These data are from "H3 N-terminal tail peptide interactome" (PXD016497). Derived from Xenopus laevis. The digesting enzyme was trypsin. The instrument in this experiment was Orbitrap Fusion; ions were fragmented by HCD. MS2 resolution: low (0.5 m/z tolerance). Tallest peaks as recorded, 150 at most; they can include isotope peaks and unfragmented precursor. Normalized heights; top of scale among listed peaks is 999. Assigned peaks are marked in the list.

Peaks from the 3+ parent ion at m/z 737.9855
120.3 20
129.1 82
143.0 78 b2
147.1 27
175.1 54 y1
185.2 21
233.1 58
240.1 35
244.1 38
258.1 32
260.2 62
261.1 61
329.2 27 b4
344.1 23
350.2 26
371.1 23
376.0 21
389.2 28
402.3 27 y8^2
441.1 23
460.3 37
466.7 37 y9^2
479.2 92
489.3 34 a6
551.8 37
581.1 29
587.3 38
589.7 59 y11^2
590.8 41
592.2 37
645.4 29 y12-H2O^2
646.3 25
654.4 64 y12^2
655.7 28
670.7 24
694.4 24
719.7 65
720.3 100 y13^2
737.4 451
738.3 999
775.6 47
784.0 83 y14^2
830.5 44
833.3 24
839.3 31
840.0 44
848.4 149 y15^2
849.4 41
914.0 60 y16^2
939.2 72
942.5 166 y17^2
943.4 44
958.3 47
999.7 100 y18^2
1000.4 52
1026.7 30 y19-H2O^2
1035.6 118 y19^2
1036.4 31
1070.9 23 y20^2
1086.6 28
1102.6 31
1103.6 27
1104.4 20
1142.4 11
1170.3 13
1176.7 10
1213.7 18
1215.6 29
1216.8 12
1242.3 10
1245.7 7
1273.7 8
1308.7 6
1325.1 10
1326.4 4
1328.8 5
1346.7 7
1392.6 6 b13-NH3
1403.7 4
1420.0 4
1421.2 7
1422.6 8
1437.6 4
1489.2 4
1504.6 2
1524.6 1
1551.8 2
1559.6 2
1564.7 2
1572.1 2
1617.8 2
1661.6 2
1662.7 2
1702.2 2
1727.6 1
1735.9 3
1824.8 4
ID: AAADGMEQMEMDESRGGTGLR
How sure: 99%
Could also be: none found
PTMs: none
Chemical formula: C85H142N28O35S3
Matched intensity: 27%
Bond coverage: 13 of 20
From protein: 26S proteasome regulatory subunit 8 (psmc5.S, Q6AZU7)
Species: Xenopus laevis
Observed mass: 2210.935 Da
Order not shown by the fragments: M11-D12, S14-L20